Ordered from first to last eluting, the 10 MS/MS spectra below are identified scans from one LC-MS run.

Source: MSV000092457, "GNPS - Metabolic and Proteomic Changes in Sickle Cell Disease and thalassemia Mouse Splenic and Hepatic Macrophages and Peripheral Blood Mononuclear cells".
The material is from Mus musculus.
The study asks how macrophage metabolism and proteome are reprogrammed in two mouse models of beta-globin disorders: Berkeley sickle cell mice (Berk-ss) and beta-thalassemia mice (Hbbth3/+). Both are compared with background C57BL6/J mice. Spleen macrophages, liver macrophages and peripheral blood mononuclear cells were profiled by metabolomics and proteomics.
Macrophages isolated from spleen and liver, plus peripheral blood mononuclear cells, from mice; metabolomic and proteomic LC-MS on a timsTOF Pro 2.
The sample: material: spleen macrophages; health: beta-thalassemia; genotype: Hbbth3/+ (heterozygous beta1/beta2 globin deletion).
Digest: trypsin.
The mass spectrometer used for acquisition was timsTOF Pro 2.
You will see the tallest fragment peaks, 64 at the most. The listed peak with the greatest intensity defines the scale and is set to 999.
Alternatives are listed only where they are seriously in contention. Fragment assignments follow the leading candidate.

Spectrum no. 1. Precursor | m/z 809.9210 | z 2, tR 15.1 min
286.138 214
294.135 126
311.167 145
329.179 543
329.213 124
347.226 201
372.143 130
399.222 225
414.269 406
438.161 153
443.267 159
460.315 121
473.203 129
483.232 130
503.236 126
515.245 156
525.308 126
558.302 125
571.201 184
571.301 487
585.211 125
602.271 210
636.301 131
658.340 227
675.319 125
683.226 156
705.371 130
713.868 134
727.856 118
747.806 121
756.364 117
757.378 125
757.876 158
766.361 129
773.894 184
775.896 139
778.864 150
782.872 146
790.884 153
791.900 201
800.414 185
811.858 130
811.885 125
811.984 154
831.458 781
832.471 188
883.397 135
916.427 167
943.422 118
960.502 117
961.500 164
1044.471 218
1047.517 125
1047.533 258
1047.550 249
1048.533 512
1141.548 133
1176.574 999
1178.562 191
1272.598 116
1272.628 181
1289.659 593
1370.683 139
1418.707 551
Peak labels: y3 (347.226) | y4 (460.315) | y7 (831.458) | y8 (960.502) | y9 (1047.533) | y10 (1176.574) | y11 (1289.659) | y12 (1418.707) | y13^2+ (773.894) | b3 (329.179) | b5 (571.301) | b6 (658.340) | b8 (916.427) | b9 (1044.471) | b11^2+ (636.301) | b12 (1370.683) | y3-H2O (329.213) | y11-NH3 (1272.628) | b3-H2O (311.167) | b13-NH3^2+ (727.856) | p-H2O^2+ (800.414) | y8 isotope (961.500) | y9 isotope (1048.533)
Top candidate: AKEIESEEQNLVTK isolated at M+1 (prob. 0.90)

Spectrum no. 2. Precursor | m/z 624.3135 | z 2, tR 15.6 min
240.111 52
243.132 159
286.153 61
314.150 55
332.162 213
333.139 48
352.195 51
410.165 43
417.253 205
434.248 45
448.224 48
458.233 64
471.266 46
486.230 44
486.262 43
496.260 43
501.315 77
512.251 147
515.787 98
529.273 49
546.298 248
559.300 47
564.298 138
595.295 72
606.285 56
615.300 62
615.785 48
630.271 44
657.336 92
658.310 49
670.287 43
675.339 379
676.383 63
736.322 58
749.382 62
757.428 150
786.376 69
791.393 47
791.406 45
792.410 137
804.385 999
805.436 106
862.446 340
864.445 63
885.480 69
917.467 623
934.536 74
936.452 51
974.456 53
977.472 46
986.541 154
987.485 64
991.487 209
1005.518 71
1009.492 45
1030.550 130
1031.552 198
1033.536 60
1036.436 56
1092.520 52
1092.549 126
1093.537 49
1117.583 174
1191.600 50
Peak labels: y3 (434.248) | y5 (676.383) | y6 (791.406) | y7 (862.446) | y8 (991.487) | y9 (1092.549) | y10^2+ (595.295) | y8-NH3 (974.456) | p-NH3^2+ (615.300) | y6 isotope (792.410)
Top candidate: GPTEADELMKR isolated at M+1 (prob. 0.90)
Probable co-eluting peptide: MSLIEEEGGKR, charge 2, m/z 624.81; its peaks: b3 (332.162) | y5 (546.298) | y6 (675.339) | y7 (804.385) | y8 (917.467) | y9 (1030.550) | y10 (1117.583)

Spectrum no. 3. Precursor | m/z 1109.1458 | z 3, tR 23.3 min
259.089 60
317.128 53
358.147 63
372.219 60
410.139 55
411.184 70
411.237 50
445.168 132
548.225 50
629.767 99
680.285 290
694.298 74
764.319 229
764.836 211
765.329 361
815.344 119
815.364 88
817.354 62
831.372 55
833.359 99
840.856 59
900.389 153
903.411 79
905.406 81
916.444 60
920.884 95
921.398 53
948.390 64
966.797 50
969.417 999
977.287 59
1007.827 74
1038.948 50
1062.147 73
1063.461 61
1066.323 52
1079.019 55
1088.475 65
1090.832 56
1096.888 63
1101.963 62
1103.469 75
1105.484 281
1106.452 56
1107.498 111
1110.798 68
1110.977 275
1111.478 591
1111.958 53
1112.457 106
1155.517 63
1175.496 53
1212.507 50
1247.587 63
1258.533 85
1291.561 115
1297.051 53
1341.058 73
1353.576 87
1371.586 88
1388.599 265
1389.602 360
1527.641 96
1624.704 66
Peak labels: y3 (372.219) | y8 (903.411) | y11 (1258.533) | y11^2+ (629.767) | y14 (1527.641) | y14^2+ (764.319) | y17^2+ (920.884) | y18^2+ (969.417) | y21^2+ (1110.977) | y26^2+ (1341.058) | b3 (445.168) | b7 (833.359) | b10 (1105.484) | b13 (1388.599) | y21-H2O^2+ (1101.963) | b7-H2O (815.364) | b10-NH3 (1088.475) | b13-NH3 (1371.586) | p-NH3^3+ (1103.469) | int(EE) (259.089) | int(PPDT) (411.184) | y21^2+ isotope (1111.478) | b13 isotope (1389.602)
Top candidate: WEELSTSGSQPDAPPDTPGDPEEGEDTEPQK (prob. 0.90)

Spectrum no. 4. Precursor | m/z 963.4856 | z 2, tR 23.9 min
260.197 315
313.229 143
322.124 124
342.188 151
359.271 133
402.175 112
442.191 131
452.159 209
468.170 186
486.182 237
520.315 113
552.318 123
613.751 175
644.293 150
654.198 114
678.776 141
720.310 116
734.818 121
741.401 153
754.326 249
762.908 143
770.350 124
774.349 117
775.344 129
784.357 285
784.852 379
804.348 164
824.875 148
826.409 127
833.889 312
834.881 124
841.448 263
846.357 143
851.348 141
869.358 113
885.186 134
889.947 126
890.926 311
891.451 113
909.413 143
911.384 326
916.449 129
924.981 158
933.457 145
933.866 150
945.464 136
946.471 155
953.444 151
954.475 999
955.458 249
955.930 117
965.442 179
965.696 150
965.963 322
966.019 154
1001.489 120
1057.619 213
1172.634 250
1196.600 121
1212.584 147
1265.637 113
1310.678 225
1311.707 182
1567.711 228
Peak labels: y2 (260.197) | y3 (359.271) | y9 (1057.619) | y10 (1172.634) | y15^2+ (841.448) | b7 (754.326) | b8 (869.358) | b11^2+ (613.751) | b13^2+ (734.818) | b14 (1567.711) | b14^2+ (784.357) | b15^2+ (833.889) | y16-H2O^2+ (889.947) | b5-H2O (486.182) | b8-H2O (851.348) | b14-H2O^2+ (775.344) | b15-H2O^2+ (824.875) | p-H2O^2+ (954.475)
Top candidate: EDGTTLHDGYHELVVLK (prob. 0.90)

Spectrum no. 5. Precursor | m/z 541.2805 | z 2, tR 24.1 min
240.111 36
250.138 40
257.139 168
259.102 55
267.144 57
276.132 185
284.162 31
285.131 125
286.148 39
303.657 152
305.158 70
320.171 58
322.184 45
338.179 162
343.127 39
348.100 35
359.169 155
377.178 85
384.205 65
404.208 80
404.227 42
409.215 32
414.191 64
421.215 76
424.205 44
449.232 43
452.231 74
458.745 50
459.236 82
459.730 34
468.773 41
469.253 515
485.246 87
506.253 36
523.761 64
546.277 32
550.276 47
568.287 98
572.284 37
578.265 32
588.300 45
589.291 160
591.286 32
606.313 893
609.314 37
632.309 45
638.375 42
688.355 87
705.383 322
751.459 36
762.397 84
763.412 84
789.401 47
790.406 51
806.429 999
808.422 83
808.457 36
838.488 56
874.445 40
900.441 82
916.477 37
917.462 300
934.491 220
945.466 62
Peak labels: y2 (322.184) | y3 (469.253) | y4 (606.313) | y4^2+ (303.657) | y5 (705.383) | y6 (806.429) | y7 (934.491) | b2 (276.132) | b3 (377.178) | y2-NH3 (305.158) | y3-NH3 (452.231) | y4-H2O (588.300) | y4-NH3 (589.291) | y5-NH3 (688.355) | y6-NH3 (789.401) | y7-H2O (916.477) | y7-NH3 (917.462) | y7-H2O^2+ (458.745) | y7-NH3^2+ (459.236) | b2-NH3 (259.102) | b3-H2O (359.169) | int(HF-CO) (257.139) | int(HF) (285.131) | int(TVH-H2O) (320.171) | int(TVH) (338.179) | int(TVHF) (485.246)
Top candidate: FQTVHFFR (prob. 0.99)

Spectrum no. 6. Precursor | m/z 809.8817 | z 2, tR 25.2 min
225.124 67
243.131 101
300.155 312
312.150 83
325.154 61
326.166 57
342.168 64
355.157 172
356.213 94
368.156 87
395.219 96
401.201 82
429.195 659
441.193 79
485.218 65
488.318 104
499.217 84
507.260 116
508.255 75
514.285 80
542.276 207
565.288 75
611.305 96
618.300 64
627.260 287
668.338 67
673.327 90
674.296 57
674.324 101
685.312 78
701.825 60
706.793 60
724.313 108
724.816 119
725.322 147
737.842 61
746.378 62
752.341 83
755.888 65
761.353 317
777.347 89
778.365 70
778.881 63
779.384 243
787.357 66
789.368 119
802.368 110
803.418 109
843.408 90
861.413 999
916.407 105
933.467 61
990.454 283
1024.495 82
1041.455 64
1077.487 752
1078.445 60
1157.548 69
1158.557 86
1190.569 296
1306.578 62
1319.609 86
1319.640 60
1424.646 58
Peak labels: y4 (507.260) | y7 (861.413) | y8 (990.454) | y9 (1077.487) | y10 (1190.569) | y11 (1319.609) | b3 (300.155) | b4 (429.195) | b5 (542.276) | y7-H2O (843.408) | b6-H2O (611.305) | a4 (401.201) | a5 (514.285) | int(LE-H2O) (225.124) | int(LE) (243.131)
Top candidate: DALELSEPEQC(+57.02)LSK (prob. 0.90)

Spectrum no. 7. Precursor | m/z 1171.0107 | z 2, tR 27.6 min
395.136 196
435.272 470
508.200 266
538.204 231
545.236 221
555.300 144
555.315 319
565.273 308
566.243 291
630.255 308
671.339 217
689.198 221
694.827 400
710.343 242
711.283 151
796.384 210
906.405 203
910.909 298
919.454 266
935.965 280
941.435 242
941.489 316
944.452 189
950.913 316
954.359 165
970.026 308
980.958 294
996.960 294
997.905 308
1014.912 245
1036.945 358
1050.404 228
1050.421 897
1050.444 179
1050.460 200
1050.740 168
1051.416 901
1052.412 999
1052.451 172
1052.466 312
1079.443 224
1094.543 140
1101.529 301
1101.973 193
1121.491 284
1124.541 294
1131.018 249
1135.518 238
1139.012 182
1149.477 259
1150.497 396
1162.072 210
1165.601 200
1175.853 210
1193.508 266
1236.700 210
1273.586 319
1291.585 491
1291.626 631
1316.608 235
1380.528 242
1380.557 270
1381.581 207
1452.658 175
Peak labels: y9 (1050.421) | y10 (1149.477) | y12 (1380.557) | y18^2+ (1014.912) | b5 (555.315) | b10 (1121.491) | b12 (1291.585) | y10-H2O^2+ (566.243) | b7-NH3 (710.343) | b8-H2O (796.384) | b9-NH3 (944.452) | b12-H2O (1273.586) | p-CH4SO^2+ (1139.012) | int(SFC(+57.02)) (395.136)
Top candidate: ALQLEDGSFC(+57.02)AVPEGSENDM(+15.99)R (prob. 0.90)

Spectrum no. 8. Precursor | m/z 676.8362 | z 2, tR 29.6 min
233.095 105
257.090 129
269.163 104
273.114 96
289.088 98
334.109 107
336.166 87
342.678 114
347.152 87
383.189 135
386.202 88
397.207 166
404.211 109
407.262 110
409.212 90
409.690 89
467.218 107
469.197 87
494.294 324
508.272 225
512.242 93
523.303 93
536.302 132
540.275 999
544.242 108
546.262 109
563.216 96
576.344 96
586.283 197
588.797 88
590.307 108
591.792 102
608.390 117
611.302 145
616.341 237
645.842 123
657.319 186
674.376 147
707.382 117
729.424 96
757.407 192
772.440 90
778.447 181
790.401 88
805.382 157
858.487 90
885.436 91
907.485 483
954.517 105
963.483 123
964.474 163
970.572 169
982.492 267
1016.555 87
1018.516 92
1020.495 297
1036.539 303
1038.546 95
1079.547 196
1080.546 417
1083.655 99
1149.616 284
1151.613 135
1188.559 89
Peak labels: y3 (397.207) | y4 (544.242) | y5 (657.319) | y7 (885.436) | y8 (982.492) | y9 (1079.547) | y9^2+ (540.275) | y8-H2O (964.474) | y9-CH4SO^2+ (508.272)
Top candidate: WSPPEVLM(+15.99)YSK (prob. 0.99)
Probable co-eluting peptide: GM(+15.99)LEEGNLSFLK, charge 2, m/z 677.34; its peaks: y3 (407.262) | y4 (494.294) | y7 (778.447) | y8 (907.485) | y10 (1149.616)

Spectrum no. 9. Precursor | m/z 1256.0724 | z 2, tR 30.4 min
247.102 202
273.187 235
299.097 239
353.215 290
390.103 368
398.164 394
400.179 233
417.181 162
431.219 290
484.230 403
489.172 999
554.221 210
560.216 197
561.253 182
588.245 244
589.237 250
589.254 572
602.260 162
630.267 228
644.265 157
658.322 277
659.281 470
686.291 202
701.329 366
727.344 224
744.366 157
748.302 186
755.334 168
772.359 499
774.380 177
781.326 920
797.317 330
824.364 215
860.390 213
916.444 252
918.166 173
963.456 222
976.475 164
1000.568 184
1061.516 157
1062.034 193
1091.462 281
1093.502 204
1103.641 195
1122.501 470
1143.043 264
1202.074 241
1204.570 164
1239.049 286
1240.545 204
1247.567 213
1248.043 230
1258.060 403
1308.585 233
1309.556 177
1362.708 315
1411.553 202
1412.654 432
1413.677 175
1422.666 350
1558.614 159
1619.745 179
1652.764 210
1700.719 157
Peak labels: y5 (644.265) | y6 (781.326) | y9 (1122.501) | y10 (1308.585) | y14 (1652.764) | y19^2+ (1061.516) | b3 (390.103) | b4 (489.172) | b5 (588.245) | b6 (701.329) | b7 (772.359) | b7-NH3 (755.334) | a7 (744.366) | p-NH3^2+ (1247.567)
Top candidate: NDC(+57.02)VVLASSSGLWNNIHC(+57.02)SSYK (prob. 0.90)

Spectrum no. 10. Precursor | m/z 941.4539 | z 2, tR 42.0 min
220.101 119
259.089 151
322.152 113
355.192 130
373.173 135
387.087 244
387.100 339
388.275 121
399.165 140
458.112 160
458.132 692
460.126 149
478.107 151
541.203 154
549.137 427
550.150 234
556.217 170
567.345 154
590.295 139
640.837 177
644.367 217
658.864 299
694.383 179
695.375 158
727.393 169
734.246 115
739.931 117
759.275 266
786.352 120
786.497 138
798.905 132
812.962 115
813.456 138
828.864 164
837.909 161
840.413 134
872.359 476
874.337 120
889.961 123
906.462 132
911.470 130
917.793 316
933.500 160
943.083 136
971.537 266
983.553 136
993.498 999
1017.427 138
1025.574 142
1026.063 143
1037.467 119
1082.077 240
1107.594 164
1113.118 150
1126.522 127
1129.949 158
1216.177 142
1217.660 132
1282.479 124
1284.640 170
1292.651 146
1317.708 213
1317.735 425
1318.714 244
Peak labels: y6 (644.367) | y9 (993.498) | y12^2+ (658.864) | y13^2+ (694.383)
Top candidate: C(+57.02)SSC(+57.02)APIIGEYAGEVLR (prob. 0.90)